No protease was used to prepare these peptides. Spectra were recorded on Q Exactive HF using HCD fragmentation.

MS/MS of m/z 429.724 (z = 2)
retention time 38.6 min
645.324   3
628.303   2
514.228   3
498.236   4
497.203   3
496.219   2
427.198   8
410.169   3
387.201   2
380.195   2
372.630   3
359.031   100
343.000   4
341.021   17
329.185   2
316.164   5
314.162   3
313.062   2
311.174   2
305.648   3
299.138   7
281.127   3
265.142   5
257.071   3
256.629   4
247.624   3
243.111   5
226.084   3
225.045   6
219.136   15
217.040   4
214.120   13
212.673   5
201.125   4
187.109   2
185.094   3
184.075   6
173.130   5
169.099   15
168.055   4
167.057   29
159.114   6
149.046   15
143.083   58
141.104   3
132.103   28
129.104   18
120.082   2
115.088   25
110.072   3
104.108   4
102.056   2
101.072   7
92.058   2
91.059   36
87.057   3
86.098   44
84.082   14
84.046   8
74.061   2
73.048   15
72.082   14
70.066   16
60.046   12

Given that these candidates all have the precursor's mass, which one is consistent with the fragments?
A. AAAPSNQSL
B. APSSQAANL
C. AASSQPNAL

Answer: A (AAAPSNQSL). Matched b and y ion counts: 6 for A, 2 for B and 2 for C.

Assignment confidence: 0.99
Annotated peaks:
- 60.05: immonium S
- 70.07: immonium P
- 84.05: immonium Q-NH3
- 86.10: immonium L/I
- 87.06: immonium N
- 101.07: immonium Q
- 115.09: a2
- 132.10: y1
- 143.08: b2
- 201.13: y2-H2O
- 214.12: b3
- 219.14: y2
- 281.13: int(PSN-H2O)
- 299.14: int(PSN)
- 311.17: b4
- 329.19: y3-H2O
- 380.20: b5-H2O
- 427.20: int(PSNQ)
- 514.23: int(PSNQS)
- 628.30: y6-NH3
- 645.32: y6